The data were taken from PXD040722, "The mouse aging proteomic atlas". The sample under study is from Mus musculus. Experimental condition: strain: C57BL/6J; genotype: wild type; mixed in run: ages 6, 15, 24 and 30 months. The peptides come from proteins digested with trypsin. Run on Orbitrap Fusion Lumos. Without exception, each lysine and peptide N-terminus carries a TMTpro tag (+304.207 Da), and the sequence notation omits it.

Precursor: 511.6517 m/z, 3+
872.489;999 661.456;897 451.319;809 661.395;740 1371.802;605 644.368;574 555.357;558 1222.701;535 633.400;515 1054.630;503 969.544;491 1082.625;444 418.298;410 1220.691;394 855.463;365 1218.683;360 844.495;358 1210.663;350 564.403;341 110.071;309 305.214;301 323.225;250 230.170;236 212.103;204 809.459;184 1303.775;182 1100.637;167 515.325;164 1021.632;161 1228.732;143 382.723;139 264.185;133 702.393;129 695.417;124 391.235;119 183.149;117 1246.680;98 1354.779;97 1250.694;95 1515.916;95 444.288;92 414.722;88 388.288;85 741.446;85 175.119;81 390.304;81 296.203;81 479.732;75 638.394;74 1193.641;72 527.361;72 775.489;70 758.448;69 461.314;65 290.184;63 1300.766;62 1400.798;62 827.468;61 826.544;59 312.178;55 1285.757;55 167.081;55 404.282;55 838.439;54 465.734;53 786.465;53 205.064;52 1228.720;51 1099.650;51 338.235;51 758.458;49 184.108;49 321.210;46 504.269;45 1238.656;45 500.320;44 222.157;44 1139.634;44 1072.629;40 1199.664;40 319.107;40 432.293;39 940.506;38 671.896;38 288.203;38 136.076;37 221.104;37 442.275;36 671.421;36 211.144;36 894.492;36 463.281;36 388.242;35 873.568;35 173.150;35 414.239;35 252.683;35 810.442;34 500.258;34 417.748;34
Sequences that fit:
1) RAEPNPLK, 0.99
Mods: only the fixed ones
Monoisotopic mass: 1531.9332 Da
Mass error: +0.1 ppm
Cleavages seen: 6 of 7
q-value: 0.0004
Protein match: Disintegrin and metalloproteinase domain-containing protein 17 (Adam17, Q9Z0F8)
Location: 215-222
Species: Mus musculus
Order taken from the database: A2-E3
Labelled peaks: 183.149 internal PL-28; 184.108 internal PN-28; 211.144 internal PL; 212.103 internal PN; 305.214 intact tag; 451.319 y1; 461.314 b1; 515.325 b2-17; 564.403 y2; 633.400 a3; 644.368 b3-17; 661.395 b3; 661.456 y3; 758.448 b4; 844.495 a5; 855.463 b5-17; 872.489 b5; 969.544 b6; 1054.630 y7-18; 1072.629 y7; 1082.625 b7